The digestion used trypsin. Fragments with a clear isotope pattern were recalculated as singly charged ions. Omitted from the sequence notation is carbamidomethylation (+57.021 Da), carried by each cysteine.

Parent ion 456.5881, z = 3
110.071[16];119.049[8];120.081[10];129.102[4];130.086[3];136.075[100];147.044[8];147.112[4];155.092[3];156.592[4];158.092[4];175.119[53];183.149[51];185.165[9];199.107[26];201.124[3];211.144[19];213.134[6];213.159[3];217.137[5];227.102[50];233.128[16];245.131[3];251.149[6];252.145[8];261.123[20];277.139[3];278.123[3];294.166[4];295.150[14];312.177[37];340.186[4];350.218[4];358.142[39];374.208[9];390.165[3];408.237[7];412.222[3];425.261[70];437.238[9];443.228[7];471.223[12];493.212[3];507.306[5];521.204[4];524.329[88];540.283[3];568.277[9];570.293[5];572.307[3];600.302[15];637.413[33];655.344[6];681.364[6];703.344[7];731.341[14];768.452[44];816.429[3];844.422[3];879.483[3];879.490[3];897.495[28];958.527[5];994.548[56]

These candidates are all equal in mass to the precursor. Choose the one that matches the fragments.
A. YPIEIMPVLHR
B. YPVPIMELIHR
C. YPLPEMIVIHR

C
Matched b and y ion counts: 10 for A, 6 for B and 15 for C.

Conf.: 99%
Annotation:
- imm(H), 110.071
- imm(Y), 136.075
- y2^2, 156.592
- y1-NH3, 158.092
- y1, 175.119
- internal-PL-CO, 183.149
- internal-IV-CO, 185.165
- internal-PE-CO, 199.107
- internal-PL, 211.144
- y3^2, 213.134
- internal-IV, 213.159
- internal-MI-CO, 217.137
- internal-PE, 227.102
- a2, 233.128
- internal-MI, 245.131
- internal-IH, 251.149
- b2, 261.123
- y2-H2O, 294.166
- y2-NH3, 295.150
- y2, 312.177
- internal-LPE, 340.186
- internal-VIH, 350.218
- internal-PEM, 358.142
- b3, 374.208
- y3-NH3, 408.237
- y3, 425.261
- internal-PLPE, 437.238
- internal-LPEM, 471.223
- y4-NH3, 507.306
- y4, 524.329
- internal-PLPEM, 568.277
- internal-PEMIV, 570.293
- a5, 572.307
- b5, 600.302
- y5, 637.413
- internal-PLPEMI, 681.364
- a6, 703.344
- b6, 731.341
- y6, 768.452
- a7, 816.429
- b7, 844.422
- y7-H2O, 879.490
- y7, 897.495
- y8, 994.548